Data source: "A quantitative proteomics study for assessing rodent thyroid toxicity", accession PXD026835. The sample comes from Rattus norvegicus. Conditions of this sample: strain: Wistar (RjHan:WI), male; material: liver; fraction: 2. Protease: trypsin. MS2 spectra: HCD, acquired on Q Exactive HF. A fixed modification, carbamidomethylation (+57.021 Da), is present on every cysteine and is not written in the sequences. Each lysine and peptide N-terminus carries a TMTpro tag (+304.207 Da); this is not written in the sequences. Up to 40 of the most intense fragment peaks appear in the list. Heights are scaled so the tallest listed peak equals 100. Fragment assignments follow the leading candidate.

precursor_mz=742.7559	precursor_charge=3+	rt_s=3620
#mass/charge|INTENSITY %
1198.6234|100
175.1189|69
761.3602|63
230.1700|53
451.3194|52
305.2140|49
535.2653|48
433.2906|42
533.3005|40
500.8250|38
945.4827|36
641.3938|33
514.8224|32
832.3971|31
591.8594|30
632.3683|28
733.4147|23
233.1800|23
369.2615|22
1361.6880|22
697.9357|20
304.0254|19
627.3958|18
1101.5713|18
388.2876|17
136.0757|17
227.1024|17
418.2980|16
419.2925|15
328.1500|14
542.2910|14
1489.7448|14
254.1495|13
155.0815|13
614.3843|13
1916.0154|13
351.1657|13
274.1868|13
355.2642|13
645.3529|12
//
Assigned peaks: y1 = 175.1189, y2 = 274.1868, y4 = 535.2653, y6 = 761.3602, y7 = 832.3971, y8 = 945.4827, y10 = 1101.5713, y11 = 1198.6234, y12 = 1361.6880, y13 = 1489.7448, b1++ = 369.2615, b2++ = 433.2906, b3++ = 514.8224, b5++ = 591.8594, b6++ = 641.3938, b7++ = 697.9357, int PG = 155.0815, int PE = 227.1024, int PGV = 254.1495, int PET = 328.1500, immonium Y = 136.0757, intact tag = 305.2140
ID: KQYPGVLAPETCVR [very strong]
PTMs: only the fixed ones
Formula: C87[13C]14H166N22[15N]4O27S
Theoretical neutral mass: 2225.2488 Da
Precursor error: -1.3 ppm
Matched intensity: 63%
Neutral mass: 2225.246 Da
Order not fixed by the main ion series: P9-E10, T11-C12